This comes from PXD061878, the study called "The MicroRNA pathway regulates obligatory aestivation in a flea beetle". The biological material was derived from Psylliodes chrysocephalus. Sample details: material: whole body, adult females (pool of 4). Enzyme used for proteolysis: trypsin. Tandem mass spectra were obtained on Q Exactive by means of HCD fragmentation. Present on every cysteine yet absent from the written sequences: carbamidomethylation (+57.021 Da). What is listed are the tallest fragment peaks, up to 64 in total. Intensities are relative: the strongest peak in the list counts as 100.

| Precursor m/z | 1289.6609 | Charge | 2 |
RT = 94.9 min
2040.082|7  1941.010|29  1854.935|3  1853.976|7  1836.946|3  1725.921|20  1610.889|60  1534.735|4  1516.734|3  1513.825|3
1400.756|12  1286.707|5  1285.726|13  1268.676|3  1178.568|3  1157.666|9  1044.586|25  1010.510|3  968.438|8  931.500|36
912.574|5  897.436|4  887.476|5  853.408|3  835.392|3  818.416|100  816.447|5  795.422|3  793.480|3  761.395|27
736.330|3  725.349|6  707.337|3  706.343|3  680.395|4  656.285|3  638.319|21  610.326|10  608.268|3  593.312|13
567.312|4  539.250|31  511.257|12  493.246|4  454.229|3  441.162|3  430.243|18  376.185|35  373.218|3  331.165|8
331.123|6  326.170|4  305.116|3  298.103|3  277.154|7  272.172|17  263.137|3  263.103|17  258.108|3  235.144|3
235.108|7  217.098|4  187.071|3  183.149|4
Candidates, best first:
1. N(+0.98)FLYVSQDPIDQLLLGPAYGTPR, confident, 98%
Modifications: deamidation on N1; Error: -1.7 ppm; Cleavages seen: 18 of 22; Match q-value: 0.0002; Protein match: acetyl-CoA C-acyltransferase (PSYICH_LOCUS14316, A0A9P0DD85); Species: Psylliodes chrysocephalus; Measured neutral mass: 2577.307 Da
Ions assigned:
272.17 y2
373.22 y3
430.24 y4
761.40 y7
818.42 y8
931.50 y9
1044.59 y10
1157.67 y11
1285.73 y12
1400.76 y13
1513.83 y14
1610.89 y15
1725.92 y16
1853.98 y17
1941.01 y18
2040.08 y19
263.10 b2
376.19 b3
539.25 b4
638.32 b5
725.35 b6
853.41 b7
968.44 b8
1178.57 b10
1534.74 b13
1836.95 y17-NH3
707.34 b6-H2O
835.39 b7-H2O
1516.73 b13-H2O
235.11 a2
511.26 a4
610.33 a5
235.14 YV-CO internal
263.14 YV internal
277.15 LY internal
326.17 DPI internal
331.12 SQD internal
454.23 QDPI internal
567.31 PIDQL internal
680.40 PIDQLL internal